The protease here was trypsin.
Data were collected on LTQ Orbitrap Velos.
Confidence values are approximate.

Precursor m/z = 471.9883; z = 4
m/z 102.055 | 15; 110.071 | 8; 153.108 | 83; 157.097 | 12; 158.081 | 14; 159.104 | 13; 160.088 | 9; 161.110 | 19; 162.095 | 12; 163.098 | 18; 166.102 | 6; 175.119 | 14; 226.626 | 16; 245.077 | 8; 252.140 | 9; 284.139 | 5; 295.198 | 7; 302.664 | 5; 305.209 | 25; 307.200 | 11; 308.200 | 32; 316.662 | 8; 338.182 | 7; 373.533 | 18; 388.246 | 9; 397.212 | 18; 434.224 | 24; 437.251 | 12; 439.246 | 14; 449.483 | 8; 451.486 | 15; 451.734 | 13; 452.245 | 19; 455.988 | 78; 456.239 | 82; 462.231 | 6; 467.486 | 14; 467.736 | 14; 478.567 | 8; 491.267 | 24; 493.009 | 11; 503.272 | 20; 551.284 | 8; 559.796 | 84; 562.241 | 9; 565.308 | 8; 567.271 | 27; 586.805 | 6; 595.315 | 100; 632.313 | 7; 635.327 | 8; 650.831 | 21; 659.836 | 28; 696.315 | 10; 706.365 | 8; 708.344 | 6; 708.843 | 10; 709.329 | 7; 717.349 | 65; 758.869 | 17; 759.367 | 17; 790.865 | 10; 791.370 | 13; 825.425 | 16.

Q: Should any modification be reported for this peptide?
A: Yes. Reportable: an iTRAQ 8-plex tag on the N-terminus and oxidation on M1.

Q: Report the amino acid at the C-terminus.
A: Arginine (R).

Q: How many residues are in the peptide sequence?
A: Residue count: 12.

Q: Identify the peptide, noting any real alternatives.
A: [+304.2054]-M[+15.9949]DEAHRPYQVYR
P(correct): 99%

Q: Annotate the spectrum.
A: 175.119 y1; 338.182 y2; 437.251 y3; 565.308 y4; 825.425 y6; 491.267 y7^2; 559.796 y8^2; 373.533 y8^3; 595.315 y9^2; 397.212 y9^3; 659.836 y10^2; 717.349 y11^2; 478.567 y11^3; 452.245 b1; 567.271 b2; 696.315 b3; 551.284 y8-NH3^2; 586.805 y9-NH3^2; 650.831 y10-H2O^2; 708.344 y11-H2O^2; 455.988 p-CH4SO^4; 467.486 p-H2O^4; 467.736 p-NH3^4; 245.077 internal DE; 102.055 Imm-E; 110.071 Imm-H; 456.239 p-CH4SO^4+i

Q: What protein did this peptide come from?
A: Prolyl endopeptidase (PHATRDRAFT_24161, B7GEE0), residues 306 to 317.

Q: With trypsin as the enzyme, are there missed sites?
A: None.

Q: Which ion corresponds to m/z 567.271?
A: The ion b2 gives the peak at m/z 567.271; it corresponds to the first 2 residues (MD), charge 1+.